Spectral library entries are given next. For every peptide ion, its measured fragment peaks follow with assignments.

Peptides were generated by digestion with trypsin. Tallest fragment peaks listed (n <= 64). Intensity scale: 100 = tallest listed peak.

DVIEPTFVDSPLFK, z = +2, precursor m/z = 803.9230
moz = 120.080; intensity = 4; assignment = imm(F)
moz = 136.074; intensity = 4
moz = 147.113; intensity = 3; assignment = y1+
moz = 159.089; intensity = 4
moz = 171.113; intensity = 4; assignment = int PT-CO
moz = 181.097; intensity = 3; assignment = int PT-H2O
moz = 187.111; intensity = 34; assignment = a2+
moz = 199.107; intensity = 6; assignment = int PT
moz = 211.144; intensity = 4; assignment = int PL
moz = 215.106; intensity = 49
moz = 219.124; intensity = 4
moz = 221.129; intensity = 3
moz = 243.134; intensity = 13; assignment = int IE
moz = 259.141; intensity = 3
moz = 294.180; intensity = 6; assignment = y2+
moz = 310.154; intensity = 4
moz = 328.188; intensity = 18; assignment = b3+
moz = 346.176; intensity = 3; assignment = int PTF
moz = 358.189; intensity = 3
moz = 417.249; intensity = 2
moz = 429.221; intensity = 2
moz = 435.189; intensity = 4
moz = 445.246; intensity = 3; assignment = int PTFV
moz = 457.220; intensity = 6
moz = 504.318; intensity = 20; assignment = y4+
moz = 560.264; intensity = 8
moz = 578.266; intensity = 6
moz = 588.251; intensity = 4
moz = 591.351; intensity = 19; assignment = y5+
moz = 606.260; intensity = 9
moz = 619.308; intensity = 3
moz = 624.270; intensity = 7
moz = 629.300; intensity = 4
moz = 634.269; intensity = 15
moz = 639.307; intensity = 3
moz = 647.300; intensity = 9; assignment = int PTFVDS
moz = 652.267; intensity = 40
moz = 657.311; intensity = 3
moz = 665.307; intensity = 9
moz = 667.311; intensity = 3
moz = 669.287; intensity = 7
moz = 675.317; intensity = 5
moz = 683.306; intensity = 7
moz = 685.312; intensity = 3
moz = 693.310; intensity = 10
moz = 706.378; intensity = 19; assignment = y6+
moz = 711.318; intensity = 9
moz = 721.325; intensity = 5
moz = 729.322; intensity = 6
moz = 739.331; intensity = 7
moz = 757.349; intensity = 8
moz = 767.351; intensity = 3
moz = 775.360; intensity = 3
moz = 785.350; intensity = 7
moz = 857.442; intensity = 4
moz = 952.514; intensity = 21; assignment = y8+
moz = 1004.516; intensity = 4
moz = 1053.559; intensity = 15; assignment = y9+
moz = 1063.549; intensity = 4
moz = 1132.605; intensity = 6; assignment = y10-H2O+
moz = 1150.614; intensity = 100; assignment = y10+
moz = 1261.651; intensity = 8; assignment = y11-H2O+
moz = 1279.659; intensity = 16; assignment = y11+
moz = 1392.739; intensity = 4; assignment = y12+
Probability correct: 0.99

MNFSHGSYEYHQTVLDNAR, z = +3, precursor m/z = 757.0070
moz = 104.053; intensity = 24; assignment = imm(M)
moz = 110.071; intensity = 100; assignment = imm(H)
moz = 120.081; intensity = 9; assignment = imm(F)
moz = 129.100; intensity = 13
moz = 136.076; intensity = 18; assignment = imm(Y)
moz = 175.122; intensity = 14; assignment = y1+
moz = 201.078; intensity = 12
moz = 201.134; intensity = 5
moz = 225.098; intensity = 9; assignment = int SH
moz = 229.066; intensity = 8; assignment = b2-NH3+
moz = 234.120; intensity = 6
moz = 246.095; intensity = 41; assignment = b2+
moz = 262.121; intensity = 4; assignment = int NF
moz = 266.125; intensity = 7; assignment = int HQ
moz = 282.123; intensity = 5; assignment = int SHG
moz = 301.129; intensity = 8; assignment = int YH
moz = 360.199; intensity = 35; assignment = y3+
moz = 393.159; intensity = 9; assignment = b3+
moz = 475.229; intensity = 14; assignment = y4+
moz = 527.277; intensity = 16; assignment = y9++
moz = 529.334; intensity = 6
moz = 574.227; intensity = 6
moz = 588.310; intensity = 30; assignment = y5+
moz = 617.249; intensity = 6; assignment = b5+
moz = 661.264; intensity = 6
moz = 674.278; intensity = 6; assignment = b6+
moz = 687.379; intensity = 29; assignment = y6+
moz = 709.295; intensity = 6
moz = 737.291; intensity = 11
moz = 761.304; intensity = 6; assignment = b7+
moz = 788.427; intensity = 87; assignment = y7+
moz = 808.330; intensity = 6
moz = 865.354; intensity = 6
moz = 898.477; intensity = 5; assignment = y8-H2O+
moz = 899.462; intensity = 22; assignment = y8-NH3+
moz = 904.467; intensity = 12
moz = 916.485; intensity = 73; assignment = y8+
moz = 924.374; intensity = 6; assignment = b8+
moz = 968.454; intensity = 5
moz = 968.460; intensity = 17
moz = 1018.511; intensity = 8
moz = 1035.541; intensity = 5; assignment = y9-H2O+
moz = 1053.578; intensity = 22
moz = 1188.483; intensity = 9
moz = 1216.553; intensity = 25
moz = 1216.658; intensity = 10
moz = 1325.527; intensity = 8
moz = 1345.661; intensity = 6; assignment = y11+
moz = 1353.530; intensity = 9; assignment = b11+
moz = 1370.577; intensity = 8
moz = 1481.587; intensity = 10; assignment = b12+
moz = 1507.702; intensity = 5
moz = 1564.630; intensity = 7; assignment = b13-H2O+
moz = 1582.650; intensity = 4; assignment = b13+
moz = 1595.748; intensity = 8; assignment = y13+
moz = 1634.744; intensity = 14; assignment = y14-H2O+
moz = 1652.766; intensity = 40; assignment = y14+
moz = 1771.812; intensity = 20; assignment = y15-H2O+
moz = 1789.820; intensity = 33; assignment = y15+
moz = 1789.849; intensity = 10
moz = 1858.837; intensity = 9; assignment = y16-H2O+
moz = 1876.862; intensity = 20; assignment = y16+
moz = 2023.922; intensity = 9; assignment = y17+
moz = 2251.017; intensity = 6
Probability correct: 0.99

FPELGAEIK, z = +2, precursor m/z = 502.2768
moz = 103.111; intensity = 3
moz = 120.080; intensity = 46; assignment = imm(F)
moz = 129.100; intensity = 39
moz = 130.089; intensity = 9; assignment = y1-NH3+
moz = 136.076; intensity = 2
moz = 143.075; intensity = 3
moz = 147.112; intensity = 16; assignment = y1+
moz = 149.048; intensity = 17
moz = 156.149; intensity = 4
moz = 167.055; intensity = 8
moz = 174.160; intensity = 10
moz = 197.128; intensity = 2
moz = 199.108; intensity = 12; assignment = int PE-CO
moz = 215.134; intensity = 2
moz = 217.134; intensity = 13; assignment = a2+
moz = 221.084; intensity = 4
moz = 227.102; intensity = 23; assignment = int PE
moz = 239.101; intensity = 4
moz = 242.173; intensity = 3
moz = 245.129; intensity = 9; assignment = b2+
moz = 258.108; intensity = 5; assignment = int GAE
moz = 260.197; intensity = 19; assignment = y2+
moz = 281.052; intensity = 14
moz = 299.062; intensity = 30
moz = 325.184; intensity = 2
moz = 340.183; intensity = 7
moz = 344.983; intensity = 11
moz = 356.198; intensity = 3
moz = 359.029; intensity = 6
moz = 374.168; intensity = 6; assignment = b3+
moz = 383.226; intensity = 3
moz = 389.239; intensity = 3; assignment = y3+
moz = 415.036; intensity = 16
moz = 431.268; intensity = 7
moz = 439.211; intensity = 10
moz = 457.221; intensity = 17
moz = 460.275; intensity = 3; assignment = y4+
moz = 467.205; intensity = 5
moz = 475.233; intensity = 3
moz = 484.238; intensity = 8
moz = 500.235; intensity = 4
moz = 517.298; intensity = 22; assignment = y5+
moz = 569.294; intensity = 3
moz = 579.278; intensity = 2
moz = 597.288; intensity = 13; assignment = int PELGAE
moz = 630.382; intensity = 42; assignment = y6+
moz = 682.377; intensity = 2
moz = 710.375; intensity = 3
moz = 741.365; intensity = 6
moz = 741.413; intensity = 9; assignment = y7-H2O+
moz = 744.351; intensity = 4; assignment = b7+
moz = 752.449; intensity = 3
moz = 759.425; intensity = 47; assignment = y7+
moz = 761.409; intensity = 2
moz = 780.441; intensity = 3
moz = 798.453; intensity = 4
moz = 821.432; intensity = 14
moz = 826.450; intensity = 8
moz = 838.445; intensity = 5
moz = 841.381; intensity = 3
moz = 850.443; intensity = 2
moz = 856.478; intensity = 100; assignment = y8+
moz = 868.466; intensity = 3
moz = 939.498; intensity = 2
Probability correct: 0.99

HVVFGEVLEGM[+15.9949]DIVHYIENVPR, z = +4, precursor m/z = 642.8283
moz = 102.055; intensity = 20; assignment = imm(E)
moz = 110.071; intensity = 21; assignment = imm(H)
moz = 120.081; intensity = 28; assignment = imm(F)
moz = 129.101; intensity = 27
moz = 136.076; intensity = 22; assignment = imm(Y)
moz = 147.104; intensity = 13
moz = 159.087; intensity = 13
moz = 168.137; intensity = 16
moz = 174.157; intensity = 16
moz = 185.164; intensity = 19
moz = 196.133; intensity = 61
moz = 199.172; intensity = 43
moz = 214.143; intensity = 20
moz = 227.173; intensity = 21
moz = 237.135; intensity = 22; assignment = b2+
moz = 243.135; intensity = 16; assignment = int LE
moz = 272.172; intensity = 16; assignment = y2+
moz = 336.202; intensity = 12; assignment = b3+
moz = 383.172; intensity = 18
moz = 411.165; intensity = 49
moz = 485.274; intensity = 16
moz = 487.258; intensity = 14
moz = 495.273; intensity = 12
moz = 497.252; intensity = 18
moz = 505.257; intensity = 26; assignment = y8-H2O++
moz = 514.260; intensity = 43
moz = 523.267; intensity = 36
moz = 533.251; intensity = 26
moz = 541.278; intensity = 27
moz = 543.260; intensity = 30; assignment = int HYIE
moz = 551.264; intensity = 42
moz = 561.255; intensity = 31
moz = 569.278; intensity = 39
moz = 571.340; intensity = 17
moz = 579.262; intensity = 32
moz = 589.259; intensity = 27
moz = 597.274; intensity = 47
moz = 614.318; intensity = 28; assignment = y5+
moz = 624.314; intensity = 40
moz = 631.342; intensity = 17
moz = 669.335; intensity = 100; assignment = b6+
moz = 727.416; intensity = 25; assignment = y6+
moz = 744.428; intensity = 23
moz = 750.393; intensity = 12; assignment = b7-H2O+
moz = 768.404; intensity = 91; assignment = b7+
moz = 890.479; intensity = 50; assignment = y7+
moz = 930.502; intensity = 39
moz = 972.571; intensity = 24
moz = 1027.532; intensity = 70; assignment = y8+
moz = 1059.545; intensity = 49
moz = 1072.589; intensity = 18
moz = 1126.596; intensity = 40; assignment = y9+
moz = 1175.528; intensity = 20
moz = 1211.607; intensity = 27
moz = 1239.672; intensity = 16; assignment = y10+
moz = 1354.708; intensity = 22; assignment = y11+
moz = 1494.772; intensity = 36; assignment = y13-CH4SO+
moz = 1558.770; intensity = 66; assignment = y13+
moz = 1605.811; intensity = 20
moz = 1623.810; intensity = 37; assignment = y14-CH4SO+
moz = 1669.813; intensity = 28; assignment = y14-H2O+
moz = 1687.812; intensity = 62; assignment = y14+
moz = 1736.906; intensity = 17; assignment = y15-CH4SO+
moz = 1799.914; intensity = 31
Probability correct: 0.99